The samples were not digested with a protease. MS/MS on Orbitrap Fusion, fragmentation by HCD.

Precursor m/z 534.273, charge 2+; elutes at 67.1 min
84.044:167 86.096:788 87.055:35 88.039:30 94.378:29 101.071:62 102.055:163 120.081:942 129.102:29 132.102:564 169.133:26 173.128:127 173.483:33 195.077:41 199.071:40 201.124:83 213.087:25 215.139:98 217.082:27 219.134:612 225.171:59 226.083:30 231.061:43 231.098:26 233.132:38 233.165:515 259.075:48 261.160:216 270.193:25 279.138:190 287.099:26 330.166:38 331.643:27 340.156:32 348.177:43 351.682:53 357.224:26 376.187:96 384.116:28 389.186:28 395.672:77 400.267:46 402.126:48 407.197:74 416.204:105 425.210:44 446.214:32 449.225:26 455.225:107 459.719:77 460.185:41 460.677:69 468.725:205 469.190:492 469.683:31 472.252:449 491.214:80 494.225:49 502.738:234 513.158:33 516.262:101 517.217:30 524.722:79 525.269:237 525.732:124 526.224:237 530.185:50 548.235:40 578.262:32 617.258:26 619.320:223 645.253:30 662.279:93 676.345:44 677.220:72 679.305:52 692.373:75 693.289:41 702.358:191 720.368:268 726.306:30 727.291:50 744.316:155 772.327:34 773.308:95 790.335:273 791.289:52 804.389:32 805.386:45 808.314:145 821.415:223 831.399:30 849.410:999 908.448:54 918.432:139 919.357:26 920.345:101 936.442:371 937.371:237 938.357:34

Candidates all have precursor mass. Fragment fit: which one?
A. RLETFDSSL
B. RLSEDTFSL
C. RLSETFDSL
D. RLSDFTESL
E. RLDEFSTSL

D, namely RLSDFTESL.

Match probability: 99%
Fragment ions: 84.044 [immonium E-H2O] | 86.096 [immonium L/I] | 88.039 [immonium D] | 102.055 [immonium E] | 120.081 [immonium F] | 132.102 [y1+] | 199.071 [internal-ES-H2O] | 201.124 [y2-H2O+] | 213.087 [internal-TE-H2O] | 217.082 [internal-ES] | 219.134 [y2+] | 231.098 [internal-TE] | 270.193 [b2+] | 330.166 [y3-H2O+] | 348.177 [y3+] | 351.682 [b6-H2O++] | 357.224 [b3+] | 416.204 [b7-H2O++] | 425.210 [b7++] | 449.225 [y4+] | 455.225 [b4-NH3+] | 459.719 [b8-H2O++] | 468.725 [b8++] | 472.252 [b4+] | 525.269 [precursor-H2O++] | 619.320 [b5+] | 692.373 [a6+] | 702.358 [b6-H2O+] | 720.368 [b6+] | 821.415 [a7+] | 831.399 [b7-H2O+] | 849.410 [b7+] | 908.448 [a8+] | 918.432 [b8-H2O+] | 936.442 [b8+]
Likely interfering peptide: FLDDGNQM(+15.99)L [z=2] - 261.160 [b2+] | 279.138 [y2+] | 376.187 [b3+] | 407.197 [y3+] | 491.214 [b4+] | 548.235 [b5+] | 578.262 [y5+] | 662.279 [b6+] | 693.289 [y6+] | 790.335 [b7+] | 808.314 [y7+] | 937.371 [b8+]